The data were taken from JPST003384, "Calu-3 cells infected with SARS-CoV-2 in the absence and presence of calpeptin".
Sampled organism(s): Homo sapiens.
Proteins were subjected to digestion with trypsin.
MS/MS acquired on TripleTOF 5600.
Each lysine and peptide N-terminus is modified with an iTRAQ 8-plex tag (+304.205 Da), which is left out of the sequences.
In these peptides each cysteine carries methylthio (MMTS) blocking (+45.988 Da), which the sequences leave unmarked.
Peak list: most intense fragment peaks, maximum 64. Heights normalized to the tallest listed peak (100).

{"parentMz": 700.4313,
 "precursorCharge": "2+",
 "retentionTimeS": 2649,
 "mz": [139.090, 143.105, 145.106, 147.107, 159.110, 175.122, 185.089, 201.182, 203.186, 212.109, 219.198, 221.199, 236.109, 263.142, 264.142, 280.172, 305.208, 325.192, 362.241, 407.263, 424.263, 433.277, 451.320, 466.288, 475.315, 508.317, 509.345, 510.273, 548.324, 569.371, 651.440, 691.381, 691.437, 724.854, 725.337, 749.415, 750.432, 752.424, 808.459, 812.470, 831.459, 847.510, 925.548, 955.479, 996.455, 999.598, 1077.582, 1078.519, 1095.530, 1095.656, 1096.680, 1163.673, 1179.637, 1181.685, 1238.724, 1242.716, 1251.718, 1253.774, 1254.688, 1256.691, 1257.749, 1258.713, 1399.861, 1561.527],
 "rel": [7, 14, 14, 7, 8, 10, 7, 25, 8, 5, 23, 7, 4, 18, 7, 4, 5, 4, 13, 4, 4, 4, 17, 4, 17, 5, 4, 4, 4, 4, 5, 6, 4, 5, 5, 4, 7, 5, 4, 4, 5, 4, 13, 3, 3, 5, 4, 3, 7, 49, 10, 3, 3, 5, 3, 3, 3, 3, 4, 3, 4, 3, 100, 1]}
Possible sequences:
- GLIENPALLR | probable
Modified residues: only the fixed ones | Calculated mass: 1398.8502 Da | Precursor mass error: -1.5 ppm | Matched intensity: 40% | From protein: NADH dehydrogenase [ubiquinone] 1 beta subcomplex subunit 4 (NDUFB4, O95168) | Species: Homo sapiens | Measured neutral mass: 1398.848 Da | Order not fixed by the main ion series: E4-N5, P6-A7
Peak annotations: y1 (175.122); b1 (362.241); b2 (475.315); y5 (569.371); precursor-H2O^2+ (691.437); y7 (812.470); y8 (925.548); b7 (999.598); b8-NH3 (1095.656); precursor (1399.861)